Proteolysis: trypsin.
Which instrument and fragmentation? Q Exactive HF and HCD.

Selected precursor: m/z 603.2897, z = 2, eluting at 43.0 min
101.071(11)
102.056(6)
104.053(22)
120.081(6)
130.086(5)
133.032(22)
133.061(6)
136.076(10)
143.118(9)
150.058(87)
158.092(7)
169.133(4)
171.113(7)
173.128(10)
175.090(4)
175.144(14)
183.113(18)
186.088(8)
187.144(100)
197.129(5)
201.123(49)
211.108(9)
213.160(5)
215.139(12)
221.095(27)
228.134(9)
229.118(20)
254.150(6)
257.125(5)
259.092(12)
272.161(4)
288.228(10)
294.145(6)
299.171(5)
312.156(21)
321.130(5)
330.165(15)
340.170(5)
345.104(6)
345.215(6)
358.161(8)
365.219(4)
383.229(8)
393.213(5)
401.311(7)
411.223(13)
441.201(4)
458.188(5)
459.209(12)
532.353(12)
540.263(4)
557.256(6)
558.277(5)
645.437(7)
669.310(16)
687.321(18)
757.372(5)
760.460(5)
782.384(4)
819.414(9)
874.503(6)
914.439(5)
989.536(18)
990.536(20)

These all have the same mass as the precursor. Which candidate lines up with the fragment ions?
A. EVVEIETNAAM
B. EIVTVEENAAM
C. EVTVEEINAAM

Selected: C, EVTVEEINAAM. b and y ions matched to peaks: 4 for A, 3 for B and 7 for C.

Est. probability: 99%
Annotation:
- y1, 150.058
- a2, 201.123
- y2, 221.095
- imm. M, 104.053
- b3-H2O, 312.156
- b2, 229.118
- b6, 687.321
- b6-H2O, 669.310
- b3, 330.165
- b4-H2O, 411.223
- TVEE internal, 459.209
- b2-H2O, 211.108
- VEE internal, 358.161
- a1, 102.056
- b8, 914.439
- b5, 558.277
- INA internal, 299.171
- NAA internal, 257.125
- b7-H2O, 782.384
- b5-H2O, 540.263